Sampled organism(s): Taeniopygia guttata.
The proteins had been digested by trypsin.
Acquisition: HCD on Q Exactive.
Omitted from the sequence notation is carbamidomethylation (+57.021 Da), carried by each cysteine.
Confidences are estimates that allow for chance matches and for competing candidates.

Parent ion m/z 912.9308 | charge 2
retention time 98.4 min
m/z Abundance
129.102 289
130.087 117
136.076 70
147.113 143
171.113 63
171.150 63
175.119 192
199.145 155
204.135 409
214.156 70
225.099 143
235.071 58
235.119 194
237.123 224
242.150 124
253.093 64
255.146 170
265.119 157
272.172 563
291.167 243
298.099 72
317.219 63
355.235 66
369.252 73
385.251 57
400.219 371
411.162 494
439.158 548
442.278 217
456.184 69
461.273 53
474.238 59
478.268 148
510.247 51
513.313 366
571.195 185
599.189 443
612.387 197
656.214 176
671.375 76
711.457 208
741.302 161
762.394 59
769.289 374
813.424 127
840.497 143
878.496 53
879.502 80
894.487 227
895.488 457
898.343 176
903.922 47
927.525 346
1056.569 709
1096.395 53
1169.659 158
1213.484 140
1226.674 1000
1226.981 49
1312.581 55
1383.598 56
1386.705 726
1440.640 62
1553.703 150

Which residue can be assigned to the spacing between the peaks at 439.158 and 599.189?
The step is 160.031; cysteine (C) with carbamidomethylation has residue mass 160.031 and matches it.

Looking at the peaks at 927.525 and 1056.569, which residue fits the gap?
The peaks are 129.044 apart, matching glutamate (E) with residue mass 129.043.

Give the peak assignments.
[(175.119, "y1"), (272.172, "y2"), (385.251, "y3"), (442.278, "y4"), (513.313, "y5"), (612.387, "y6"), (711.457, "y7"), (840.497, "y8"), (927.525, "y9"), (1056.569, "y10"), (1169.659, "y11"), (1226.674, "y12"), (1386.705, "y13"), (762.394, "y14²⁺"), (439.158, "b4"), (599.189, "b5"), (656.214, "b6"), (769.289, "b7"), (898.343, "b8"), (1213.484, "b11"), (1383.598, "b13"), (1553.703, "b15"), (255.146, "y2-NH3"), (1096.395, "b10-H2O"), (411.162, "a4"), (571.195, "a5"), (741.302, "a7"), (903.922, "parent-H2O²⁺"), (171.113, "internal-GI"), (171.150, "internal-VV-CO"), (199.145, "internal-VV"), (225.099, "internal-DH-CO"), (242.150, "internal-AGI"), (253.093, "internal-DH"), (298.099, "internal-HC")]

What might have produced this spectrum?
GEDHCGIESEVVAGIPR [near certain]

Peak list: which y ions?
y1, y2, y3, y4, y5, y6, y7, y8, y9, y10, y11, y12, y13 and y14.

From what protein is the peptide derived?
Cathepsin B (CTSB, A0A674H9J9), residues 401 to 417.

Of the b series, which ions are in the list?
b4, b5, b6, b7, b8, b11, b13 and b15.

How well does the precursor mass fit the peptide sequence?
The expected m/z is 912.9309, making the error -0.1 ppm.